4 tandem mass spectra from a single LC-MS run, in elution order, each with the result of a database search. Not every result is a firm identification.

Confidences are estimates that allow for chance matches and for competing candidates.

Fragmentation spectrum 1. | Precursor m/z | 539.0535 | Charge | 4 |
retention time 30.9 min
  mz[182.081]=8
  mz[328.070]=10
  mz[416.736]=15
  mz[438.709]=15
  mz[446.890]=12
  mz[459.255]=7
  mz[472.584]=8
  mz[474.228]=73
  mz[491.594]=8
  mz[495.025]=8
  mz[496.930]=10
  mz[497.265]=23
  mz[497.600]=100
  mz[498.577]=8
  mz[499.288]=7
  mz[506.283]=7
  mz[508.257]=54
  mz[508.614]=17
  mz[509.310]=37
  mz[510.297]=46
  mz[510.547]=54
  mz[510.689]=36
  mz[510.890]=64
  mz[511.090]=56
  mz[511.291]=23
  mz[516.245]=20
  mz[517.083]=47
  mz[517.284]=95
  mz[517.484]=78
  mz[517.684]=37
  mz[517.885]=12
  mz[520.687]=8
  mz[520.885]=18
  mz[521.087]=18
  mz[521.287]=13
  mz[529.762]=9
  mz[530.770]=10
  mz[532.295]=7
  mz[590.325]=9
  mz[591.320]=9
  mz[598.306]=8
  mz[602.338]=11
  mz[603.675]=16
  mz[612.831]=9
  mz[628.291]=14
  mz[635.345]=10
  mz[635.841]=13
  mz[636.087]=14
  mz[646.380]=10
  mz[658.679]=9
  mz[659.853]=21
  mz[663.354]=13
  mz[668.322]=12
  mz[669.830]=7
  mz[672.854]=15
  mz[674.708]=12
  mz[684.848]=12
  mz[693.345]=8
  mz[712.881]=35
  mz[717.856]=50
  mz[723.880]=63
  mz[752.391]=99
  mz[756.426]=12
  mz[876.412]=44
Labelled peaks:
ion	m/z
y7	756.426
y14³⁺	509.310
y17³⁺ +GPE	603.675
y18³⁺ +K	646.380
y19⁴⁺ +T	510.297
b6	628.291
b12²⁺	635.345
b19³⁺	674.708
y19⁴⁺ M+1	510.547
b12²⁺ M+1	635.841
Peptide matches:
  DTKGPEIRTGTLKDGKPVQL (60%)

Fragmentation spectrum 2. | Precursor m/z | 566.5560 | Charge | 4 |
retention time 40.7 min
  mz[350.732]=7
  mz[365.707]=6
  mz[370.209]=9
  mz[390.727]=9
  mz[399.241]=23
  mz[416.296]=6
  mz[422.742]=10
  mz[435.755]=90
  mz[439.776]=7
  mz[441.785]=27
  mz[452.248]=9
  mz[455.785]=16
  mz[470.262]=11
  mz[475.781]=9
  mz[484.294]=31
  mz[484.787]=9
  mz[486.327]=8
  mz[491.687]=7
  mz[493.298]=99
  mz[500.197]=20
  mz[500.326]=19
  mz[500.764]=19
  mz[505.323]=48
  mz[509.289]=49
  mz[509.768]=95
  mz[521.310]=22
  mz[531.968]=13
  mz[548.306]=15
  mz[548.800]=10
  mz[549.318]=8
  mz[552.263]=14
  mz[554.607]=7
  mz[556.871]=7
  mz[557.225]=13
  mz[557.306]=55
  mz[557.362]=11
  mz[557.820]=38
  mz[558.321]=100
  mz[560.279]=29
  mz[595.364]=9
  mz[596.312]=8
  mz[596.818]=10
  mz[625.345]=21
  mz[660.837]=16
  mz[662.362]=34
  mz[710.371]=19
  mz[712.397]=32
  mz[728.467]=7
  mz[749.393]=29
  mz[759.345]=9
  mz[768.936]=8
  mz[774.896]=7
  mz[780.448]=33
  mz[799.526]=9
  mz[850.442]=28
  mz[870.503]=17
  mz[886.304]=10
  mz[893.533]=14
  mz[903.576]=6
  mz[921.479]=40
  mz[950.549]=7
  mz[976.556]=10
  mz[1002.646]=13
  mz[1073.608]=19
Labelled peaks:
ion	m/z
y9²⁺	509.289
y11²⁺ +SS	596.312
y12²⁺ +E	660.837
y13²⁺ +V	710.371
y14²⁺ +E	774.896
b8²⁺	422.742
y9-NH3²⁺	500.764
b4-H2O	370.209
y11²⁺ M+1	596.818
Peptide matches:
  TGKTITLEVESSDTIENVKAK (75%)

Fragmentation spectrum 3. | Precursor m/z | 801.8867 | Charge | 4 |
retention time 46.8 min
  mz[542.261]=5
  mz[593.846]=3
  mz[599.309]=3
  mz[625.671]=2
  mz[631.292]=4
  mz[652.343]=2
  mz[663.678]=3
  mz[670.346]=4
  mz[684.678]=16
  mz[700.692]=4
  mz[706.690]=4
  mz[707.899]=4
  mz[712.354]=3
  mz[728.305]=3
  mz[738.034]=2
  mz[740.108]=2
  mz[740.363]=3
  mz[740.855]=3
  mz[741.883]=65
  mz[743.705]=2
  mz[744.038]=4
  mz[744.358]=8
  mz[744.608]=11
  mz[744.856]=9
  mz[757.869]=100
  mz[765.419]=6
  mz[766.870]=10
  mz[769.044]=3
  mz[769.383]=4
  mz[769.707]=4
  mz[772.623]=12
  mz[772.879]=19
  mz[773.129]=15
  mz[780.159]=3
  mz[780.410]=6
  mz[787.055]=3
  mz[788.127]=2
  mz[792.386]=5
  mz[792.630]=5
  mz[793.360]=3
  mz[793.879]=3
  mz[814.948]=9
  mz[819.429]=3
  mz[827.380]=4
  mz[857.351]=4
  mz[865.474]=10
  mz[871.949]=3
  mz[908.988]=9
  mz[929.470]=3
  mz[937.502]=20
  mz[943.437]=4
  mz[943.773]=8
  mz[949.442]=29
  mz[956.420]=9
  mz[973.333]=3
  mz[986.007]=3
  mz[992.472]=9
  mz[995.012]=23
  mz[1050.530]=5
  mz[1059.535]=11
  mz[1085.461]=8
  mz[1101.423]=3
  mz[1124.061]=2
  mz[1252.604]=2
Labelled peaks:
ion	m/z
y10²⁺	593.846
y12²⁺ +LD	707.899
y13²⁺ +D	765.419
y14²⁺ +V	814.948
y15²⁺ +T	865.474
y16²⁺ +S	908.988
y17²⁺ +G	937.502
y18²⁺ +D	995.012
y18³⁺	663.678
y19²⁺ +E	1059.535
y19³⁺	706.690
y20²⁺ +E	1124.061
y25³⁺	949.442
y26⁴⁺ +K	744.358
y27⁴⁺ +I	772.623
b6	712.354
b7 +D	827.380
b8 +E	956.420
b9 +E	1085.461
y18-H2O²⁺	986.007
y19-H2O²⁺	1050.530
y26⁴⁺ M+1	744.608
y26⁴⁺ M+2	744.856
y27⁴⁺ M+1	772.879
y27⁴⁺ M+2	773.129
Peptide matches:
  DIKPEEDEEEDGSTVDLDAQRRGKC(+57.02)VVL selected as M+2 (90%)
Bond coverage: 15 of 27
Source protein: AAA+ ATPase domain-containing protein (CHLRE_10g439150v5, A8IIP7)
Position in protein: 86-113

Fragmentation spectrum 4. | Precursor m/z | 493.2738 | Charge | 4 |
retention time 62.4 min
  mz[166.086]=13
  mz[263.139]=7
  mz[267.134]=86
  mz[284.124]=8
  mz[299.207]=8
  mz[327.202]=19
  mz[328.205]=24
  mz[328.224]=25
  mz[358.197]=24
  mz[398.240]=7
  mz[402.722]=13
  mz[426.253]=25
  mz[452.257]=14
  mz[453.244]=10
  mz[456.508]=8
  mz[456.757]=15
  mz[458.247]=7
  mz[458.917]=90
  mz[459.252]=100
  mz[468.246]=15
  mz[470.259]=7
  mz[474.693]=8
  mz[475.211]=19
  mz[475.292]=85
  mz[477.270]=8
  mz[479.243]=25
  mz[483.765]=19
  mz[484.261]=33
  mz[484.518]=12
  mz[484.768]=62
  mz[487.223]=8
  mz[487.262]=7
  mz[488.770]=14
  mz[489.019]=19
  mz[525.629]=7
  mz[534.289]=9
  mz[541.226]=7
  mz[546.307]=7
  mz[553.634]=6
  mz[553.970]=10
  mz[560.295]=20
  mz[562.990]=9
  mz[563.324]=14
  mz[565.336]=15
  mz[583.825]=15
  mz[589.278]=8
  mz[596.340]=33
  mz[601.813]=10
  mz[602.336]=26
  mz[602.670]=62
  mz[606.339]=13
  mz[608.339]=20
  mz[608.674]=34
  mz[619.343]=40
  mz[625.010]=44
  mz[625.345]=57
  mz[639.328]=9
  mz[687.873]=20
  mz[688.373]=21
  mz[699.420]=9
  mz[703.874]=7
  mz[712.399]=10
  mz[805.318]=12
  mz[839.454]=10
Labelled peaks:
ion	m/z
y1 +F	166.086
y5	565.336
y8²⁺ +GTK	426.253
y10²⁺ +SE	534.289
y11²⁺ +V	583.825
y12²⁺ +A	619.343
y13²⁺ +H	687.873
y13³⁺	458.917
y16³⁺ +LAK	562.990
y18³⁺ +GE	625.010
b3 +PGE	284.124
b5 +LA	468.246
b6 +K	596.340
b8²⁺ +HA	402.722
b9²⁺ +V	452.257
b11²⁺ +SE	560.295
b13²⁺ +GT	639.328
b18³⁺	602.336
y4-NH3	477.270
b7-H2O²⁺	358.197
b10-NH3²⁺	487.262
parent-H2O⁴⁺	488.770
parent-NH3⁴⁺	489.019
KAV internal	299.207
y13³⁺ M+1	459.252
y16³⁺ M+1	563.324
y18³⁺ M+1	625.345
y13²⁺ M+1	688.373
Peptide matches:
  PGELAKHAVSEGTKAVTKF (99%)
Bond coverage: 11 of 18

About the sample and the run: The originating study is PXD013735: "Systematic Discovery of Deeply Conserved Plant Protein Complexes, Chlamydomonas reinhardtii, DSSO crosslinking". This one is from Chlamydomonas reinhardtii. Co-fractionation and crosslinking mass spectrometry to discover conserved protein complexes in Chlamydomonas reinhardtii. A native cell extract was separated by size exclusion chromatography. Each fraction was crosslinked with DSSO and digested with trypsin or chymotrypsin, and each digest was run twice. The sample was digested using chymotrypsin. Precursors were fragmented using CID; instrument: Orbitrap Fusion Lumos.